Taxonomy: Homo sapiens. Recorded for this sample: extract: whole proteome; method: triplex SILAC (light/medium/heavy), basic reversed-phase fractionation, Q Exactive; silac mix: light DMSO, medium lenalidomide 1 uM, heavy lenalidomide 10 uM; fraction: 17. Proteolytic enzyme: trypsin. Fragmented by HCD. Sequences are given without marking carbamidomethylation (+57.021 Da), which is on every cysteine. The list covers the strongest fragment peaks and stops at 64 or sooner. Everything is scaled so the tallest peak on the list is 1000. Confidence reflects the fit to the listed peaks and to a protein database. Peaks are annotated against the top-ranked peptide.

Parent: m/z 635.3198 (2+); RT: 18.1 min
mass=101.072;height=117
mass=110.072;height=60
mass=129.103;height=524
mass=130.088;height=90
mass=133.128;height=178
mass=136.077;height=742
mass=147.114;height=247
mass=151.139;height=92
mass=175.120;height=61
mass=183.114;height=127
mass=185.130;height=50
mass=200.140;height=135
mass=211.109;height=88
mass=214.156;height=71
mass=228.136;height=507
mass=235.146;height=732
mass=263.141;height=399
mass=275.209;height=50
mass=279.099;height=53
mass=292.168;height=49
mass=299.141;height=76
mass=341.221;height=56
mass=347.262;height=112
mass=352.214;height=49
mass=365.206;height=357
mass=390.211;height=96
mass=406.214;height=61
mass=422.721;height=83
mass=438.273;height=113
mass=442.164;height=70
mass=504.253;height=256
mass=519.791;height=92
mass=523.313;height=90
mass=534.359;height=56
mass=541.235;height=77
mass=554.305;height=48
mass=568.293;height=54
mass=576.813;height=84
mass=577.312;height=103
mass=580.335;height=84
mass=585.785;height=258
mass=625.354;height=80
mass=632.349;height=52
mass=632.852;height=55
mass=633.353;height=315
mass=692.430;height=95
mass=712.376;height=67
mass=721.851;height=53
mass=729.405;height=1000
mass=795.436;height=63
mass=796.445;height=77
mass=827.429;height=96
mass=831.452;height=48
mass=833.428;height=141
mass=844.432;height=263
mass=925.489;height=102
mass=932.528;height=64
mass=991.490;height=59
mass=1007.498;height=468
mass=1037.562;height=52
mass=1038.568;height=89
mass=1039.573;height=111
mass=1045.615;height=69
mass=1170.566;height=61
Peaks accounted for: y1 +R at 175.120 | y3 +SQ at 390.211 | y5 +NK at 632.349 | y6 +P at 729.405 | y6++ at 365.206 | y7 +D at 844.432 | y7++ at 422.721 | y8 +Y at 1007.498 | y8++ at 504.253 | y9 +Y at 1170.566 | y9++ at 585.785 | b2 +VY at 263.141 | b4 +YD at 541.235 | y6-NH3 at 712.376 | a2 at 235.146 | int YD at 279.099 | int YYD at 442.164 | imm(Q) at 101.072 | imm(Y) at 136.077
Peptide matches:
1) VYYDPNKSQR (confidence 0.99)
Modifications: none | Formula: C56H84N16O18 | Share of listed intensity explained: 51% | Bond coverage: 7 of 9 | Species: Homo sapiens | Observed mass: 1268.625 Da | Order not shown by the fragments: N6-K7, S8-Q9